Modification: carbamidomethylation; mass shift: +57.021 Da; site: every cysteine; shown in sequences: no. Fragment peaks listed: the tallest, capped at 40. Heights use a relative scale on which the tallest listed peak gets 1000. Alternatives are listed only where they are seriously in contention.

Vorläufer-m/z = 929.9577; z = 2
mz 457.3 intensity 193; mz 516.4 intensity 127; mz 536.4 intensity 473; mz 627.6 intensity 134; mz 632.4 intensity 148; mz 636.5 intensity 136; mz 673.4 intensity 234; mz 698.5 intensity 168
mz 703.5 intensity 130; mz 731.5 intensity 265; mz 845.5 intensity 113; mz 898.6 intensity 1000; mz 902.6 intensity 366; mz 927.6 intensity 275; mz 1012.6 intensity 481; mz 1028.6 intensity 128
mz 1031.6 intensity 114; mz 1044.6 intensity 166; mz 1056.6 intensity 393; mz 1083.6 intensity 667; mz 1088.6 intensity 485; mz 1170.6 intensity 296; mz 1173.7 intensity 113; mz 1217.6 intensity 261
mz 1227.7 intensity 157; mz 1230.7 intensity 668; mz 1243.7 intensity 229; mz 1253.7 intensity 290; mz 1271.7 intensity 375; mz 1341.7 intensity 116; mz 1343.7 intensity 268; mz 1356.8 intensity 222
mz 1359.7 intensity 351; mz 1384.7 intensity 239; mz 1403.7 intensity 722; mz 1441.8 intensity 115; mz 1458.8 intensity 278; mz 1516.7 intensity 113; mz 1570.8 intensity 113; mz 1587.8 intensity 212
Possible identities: {"ATVEDLFANPQHPYTR": "99%"}
Modified residues: none; Chemical formula: C83H123N23O26; Error: -0.1 ppm; Observed mass: 1857.901 Da; Stretches of unproven order: A1-V3, P10-Q11, P13-R16
Fragment matches: 516.4 b5+, 536.4 y4+, 673.4 y5+, 898.6 y7+, 1012.6 y8+, 1083.6 y9+, 1230.7 y10+, 1343.7 y11+, 1403.7 b13-NH3+, 1441.8 y12-NH3+, 1458.8 y12+, 1570.8 y13-NH3+, 1587.8 y13+

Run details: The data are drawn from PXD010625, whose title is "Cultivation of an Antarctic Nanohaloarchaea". Sample details: run type: fraction series; organism: Candidatus Nanohaloarchaeum antarcticus with Halorubrum lacusprofundi (enrichment co-culture); material: cells (whole cell protein extract); extract: SDS-PAGE gel slice, in-gel trypsin digest; fraction: gel slice below 52 kDa. Proteins were cut into peptides with trypsin. Instrument used: Orbitrap Fusion Lumos. Fragment masses are of low resolution, good to about 0.5 m/z.